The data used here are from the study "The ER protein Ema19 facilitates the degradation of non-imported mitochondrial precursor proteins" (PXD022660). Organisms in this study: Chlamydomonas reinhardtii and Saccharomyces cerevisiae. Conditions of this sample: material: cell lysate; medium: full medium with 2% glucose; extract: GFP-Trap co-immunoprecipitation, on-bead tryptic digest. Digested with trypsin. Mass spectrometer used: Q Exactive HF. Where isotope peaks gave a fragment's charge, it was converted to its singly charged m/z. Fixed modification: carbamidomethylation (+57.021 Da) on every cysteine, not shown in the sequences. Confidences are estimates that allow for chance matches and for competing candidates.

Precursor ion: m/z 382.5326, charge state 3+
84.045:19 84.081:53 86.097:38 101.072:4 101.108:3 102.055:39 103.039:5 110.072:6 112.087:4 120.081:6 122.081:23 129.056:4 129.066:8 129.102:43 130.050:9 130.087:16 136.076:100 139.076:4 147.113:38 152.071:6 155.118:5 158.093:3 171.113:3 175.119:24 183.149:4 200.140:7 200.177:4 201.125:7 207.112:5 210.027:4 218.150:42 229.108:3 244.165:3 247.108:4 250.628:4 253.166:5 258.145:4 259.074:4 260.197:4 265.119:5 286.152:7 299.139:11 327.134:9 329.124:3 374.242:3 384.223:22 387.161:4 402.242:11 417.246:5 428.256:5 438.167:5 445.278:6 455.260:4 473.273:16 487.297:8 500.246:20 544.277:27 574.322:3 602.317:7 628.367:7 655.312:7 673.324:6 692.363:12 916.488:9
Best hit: KVSSAEYYAK
Conf.: firm
Alternatives: none found
Theoretical neutral mass: 1144.5764 Da
Bonds covered: 5 of 9
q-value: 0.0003
From protein: Large ribosomal subunit protein uL13A (RPL16A, P26784)
Residues: 161-170
Precursor neutral mass: 1144.576 Da
Residues the ladder does not order: K1-S4
Ions assigned: imm. E-H2O (84.05), imm. K-NH3 (84.08), a1 (101.11), imm. E (102.06), y1-H2O (129.10), y1-NH3 (130.09), imm. Y (136.08), y1 (147.11), y2-H2O (200.14), a2 (200.18), y2-NH3 (201.13), y2 (218.15), internal YY-CO (299.14), internal YY (327.13), a4 (374.24), b4-H2O (384.22), b4 (402.24), a5 (445.28), b5-H2O (455.26), b5 (473.27), b9²⁺ (500.25), y4 (544.28), a6 (574.32), b6 (602.32), y5-H2O (655.31), y5 (673.32)